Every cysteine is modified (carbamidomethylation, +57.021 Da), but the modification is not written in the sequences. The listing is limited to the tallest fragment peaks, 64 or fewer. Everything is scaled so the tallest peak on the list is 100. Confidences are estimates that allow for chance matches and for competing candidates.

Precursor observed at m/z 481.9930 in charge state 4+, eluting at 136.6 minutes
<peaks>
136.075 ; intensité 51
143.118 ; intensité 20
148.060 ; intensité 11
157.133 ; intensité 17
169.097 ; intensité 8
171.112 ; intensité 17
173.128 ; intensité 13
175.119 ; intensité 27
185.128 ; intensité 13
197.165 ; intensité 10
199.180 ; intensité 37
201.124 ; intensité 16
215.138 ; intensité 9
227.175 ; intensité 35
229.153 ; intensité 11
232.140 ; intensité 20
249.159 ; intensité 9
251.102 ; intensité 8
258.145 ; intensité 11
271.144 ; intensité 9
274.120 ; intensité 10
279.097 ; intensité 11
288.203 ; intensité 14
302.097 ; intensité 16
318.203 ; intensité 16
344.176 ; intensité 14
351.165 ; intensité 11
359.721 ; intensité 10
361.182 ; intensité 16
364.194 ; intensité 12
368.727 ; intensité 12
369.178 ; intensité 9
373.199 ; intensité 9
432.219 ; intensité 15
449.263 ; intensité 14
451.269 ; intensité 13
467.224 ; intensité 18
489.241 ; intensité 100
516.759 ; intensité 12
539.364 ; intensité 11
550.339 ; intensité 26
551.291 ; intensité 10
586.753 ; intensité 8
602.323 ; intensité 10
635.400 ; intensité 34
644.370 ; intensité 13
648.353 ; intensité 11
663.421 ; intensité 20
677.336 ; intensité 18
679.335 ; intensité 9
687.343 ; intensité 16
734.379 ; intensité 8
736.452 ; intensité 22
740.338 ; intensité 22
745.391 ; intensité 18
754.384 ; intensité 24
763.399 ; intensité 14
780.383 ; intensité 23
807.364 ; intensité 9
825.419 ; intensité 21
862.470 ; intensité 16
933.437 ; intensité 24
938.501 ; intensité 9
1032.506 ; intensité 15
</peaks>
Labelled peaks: 175.119 [y1+ +R] | 232.140 [y2+ +G] | 361.182 [y3+ +E] | 432.219 [y4+ +A] | 489.241 [y5+ +G] | 602.323 [y6+ +L] | 933.437 [b8+] | 467.224 [b8++] | 1032.506 [b9+ +V] | 516.759 [b9++] | 258.145 [internal-GSL]
Match: LHHISTDEVFGSLGAEGR
Certainty: 90%
Modifications: none
Molecular formula: C83H129N25O28
Theoretical neutral mass: 1923.9439 Da
Error: -0.5 ppm
Matched intensity: 24%
Cleavages seen: 8 of 17
Neutral mass: 1923.943 Da

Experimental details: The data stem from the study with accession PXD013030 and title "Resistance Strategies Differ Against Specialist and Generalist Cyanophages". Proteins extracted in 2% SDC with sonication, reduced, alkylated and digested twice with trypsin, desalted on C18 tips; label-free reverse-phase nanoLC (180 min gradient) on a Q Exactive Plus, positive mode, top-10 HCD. Proteins were subjected to digestion with trypsin. Precursor fragmentation: HCD.